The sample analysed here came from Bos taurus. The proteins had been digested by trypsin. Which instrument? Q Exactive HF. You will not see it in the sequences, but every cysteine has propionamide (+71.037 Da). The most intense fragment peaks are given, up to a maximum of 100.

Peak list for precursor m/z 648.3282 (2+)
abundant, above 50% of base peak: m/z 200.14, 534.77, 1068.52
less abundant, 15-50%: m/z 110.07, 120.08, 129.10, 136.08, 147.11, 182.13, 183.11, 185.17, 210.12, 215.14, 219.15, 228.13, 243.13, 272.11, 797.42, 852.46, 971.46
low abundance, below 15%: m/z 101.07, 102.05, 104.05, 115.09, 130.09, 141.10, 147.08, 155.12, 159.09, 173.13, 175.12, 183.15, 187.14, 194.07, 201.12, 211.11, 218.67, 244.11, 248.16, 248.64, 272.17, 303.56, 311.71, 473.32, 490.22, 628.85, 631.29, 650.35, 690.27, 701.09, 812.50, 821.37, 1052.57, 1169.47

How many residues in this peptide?
11 amino acid residues.

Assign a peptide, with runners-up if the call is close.
QVPCFASMLTK
Match confidence: confident
Not ruled out: none

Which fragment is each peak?
147.11,y1
248.16,y2
650.35,y6
797.42,y7
971.46,y8
1068.52,y9
534.77,y9++
228.13,b2
129.10,y1-H2O
130.09,y1-NH3
210.12,b2-H2O
211.11,b2-NH3
101.07,a1
200.14,a2
187.14,internal LT-CO
215.14,internal LT
244.11,internal PC-CO
272.11,internal PC
104.05,imm M
120.08,imm F

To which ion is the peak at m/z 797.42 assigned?
The ion y7 gives the peak at m/z 797.42; it corresponds to the last 7 residues (FASMLTK), charge 1+.

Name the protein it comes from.
Caspase-6 (CASP6, Q3T0P5), residues 274 to 284.